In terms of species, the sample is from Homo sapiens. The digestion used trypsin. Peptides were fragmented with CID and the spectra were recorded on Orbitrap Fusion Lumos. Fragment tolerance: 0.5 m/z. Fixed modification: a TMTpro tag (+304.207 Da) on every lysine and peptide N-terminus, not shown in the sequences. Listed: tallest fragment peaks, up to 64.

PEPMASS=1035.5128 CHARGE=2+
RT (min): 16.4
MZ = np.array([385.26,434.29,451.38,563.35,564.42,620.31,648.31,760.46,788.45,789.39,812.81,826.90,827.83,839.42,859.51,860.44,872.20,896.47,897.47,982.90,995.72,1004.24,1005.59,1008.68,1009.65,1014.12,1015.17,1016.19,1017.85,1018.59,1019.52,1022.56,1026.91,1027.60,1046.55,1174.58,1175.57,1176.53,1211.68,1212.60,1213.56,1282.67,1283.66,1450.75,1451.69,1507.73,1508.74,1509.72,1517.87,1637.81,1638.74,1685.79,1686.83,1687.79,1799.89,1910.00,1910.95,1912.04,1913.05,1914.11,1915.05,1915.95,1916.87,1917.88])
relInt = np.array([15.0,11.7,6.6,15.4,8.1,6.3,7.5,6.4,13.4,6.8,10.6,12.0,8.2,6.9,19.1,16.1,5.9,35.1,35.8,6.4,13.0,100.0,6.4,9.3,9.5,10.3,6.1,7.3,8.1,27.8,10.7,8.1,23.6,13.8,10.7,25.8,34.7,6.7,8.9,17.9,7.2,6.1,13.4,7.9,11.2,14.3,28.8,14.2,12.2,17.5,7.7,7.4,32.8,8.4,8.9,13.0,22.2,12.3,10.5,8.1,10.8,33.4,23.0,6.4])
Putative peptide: EEGPAAWEGPNQDLPR
How sure: 0.99
Elemental formula: C84[13C]7H137N23[15N]2O30
Share of listed intensity explained: 23%
Bond coverage: 8 of 15
Taxon: Homo sapiens
Precursor neutral mass: 2069.011 Da
Residues the ladder does not order: P4-A5, W7-E8, P10-D13, L14-R16
Interpreted peaks: 385.26 -> y3; 434.29 -> b1; 563.35 -> b2; 620.31 -> b3; 760.46 -> a5; 788.45 -> b5; 789.39 -> b5 M+1; 839.42 -> y7; 859.51 -> b6; 896.47 -> y8; 1027.60 -> b7-H2O; 1174.58 -> b8; 1211.68 -> y10; 1282.67 -> y11; 1450.75 -> y13; 1507.73 -> y14; 1685.79 -> b13